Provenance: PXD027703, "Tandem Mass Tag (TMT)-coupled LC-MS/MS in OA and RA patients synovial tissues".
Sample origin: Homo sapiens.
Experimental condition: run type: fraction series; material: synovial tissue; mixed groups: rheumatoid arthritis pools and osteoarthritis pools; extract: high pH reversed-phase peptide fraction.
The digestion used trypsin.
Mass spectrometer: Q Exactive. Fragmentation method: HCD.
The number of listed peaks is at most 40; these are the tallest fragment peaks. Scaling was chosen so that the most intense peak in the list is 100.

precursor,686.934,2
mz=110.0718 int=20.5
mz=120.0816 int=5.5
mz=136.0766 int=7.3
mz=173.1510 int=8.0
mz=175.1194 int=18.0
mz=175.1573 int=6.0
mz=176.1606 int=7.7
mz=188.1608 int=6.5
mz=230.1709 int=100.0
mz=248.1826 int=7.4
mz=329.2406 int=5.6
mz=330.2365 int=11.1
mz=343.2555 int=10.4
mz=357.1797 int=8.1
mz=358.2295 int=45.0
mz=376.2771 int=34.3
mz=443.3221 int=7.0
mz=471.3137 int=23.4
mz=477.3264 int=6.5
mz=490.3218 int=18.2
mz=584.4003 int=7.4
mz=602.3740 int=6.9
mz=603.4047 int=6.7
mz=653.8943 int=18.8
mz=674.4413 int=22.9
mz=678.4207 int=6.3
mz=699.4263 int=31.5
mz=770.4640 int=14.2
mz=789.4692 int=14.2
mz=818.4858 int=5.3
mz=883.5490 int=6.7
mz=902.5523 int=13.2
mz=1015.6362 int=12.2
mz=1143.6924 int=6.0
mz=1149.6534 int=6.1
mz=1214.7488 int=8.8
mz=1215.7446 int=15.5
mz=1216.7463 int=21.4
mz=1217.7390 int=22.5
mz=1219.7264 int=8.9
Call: (tmt)-QIIDAINK(tmt) (99%)
Modified residues: a TMT 6/10/11-plex tag on the N-terminus and a TMT 6/10/11-plex tag on K8; Calculated mass: 1371.8491 Da; Share of listed intensity explained: 61%; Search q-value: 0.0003; Protein match: Collagen alpha-3(VI) chain (COL6A3, P12111); Stretches of unproven order: none
Peak assignments:
  376.2771 y1
  490.3218 y2
  603.4047 y3
  674.4413 y4
  789.4692 y5
  902.5523 y6
  1015.6362 y7
  358.2295 b1
  471.3137 b2
  584.4003 b3
  699.4263 b4
  770.4640 b5
  883.5490 b6
  330.2365 a1
  443.3221 a2
  678.4207 precursor-NH3^2
  230.1709 whole tag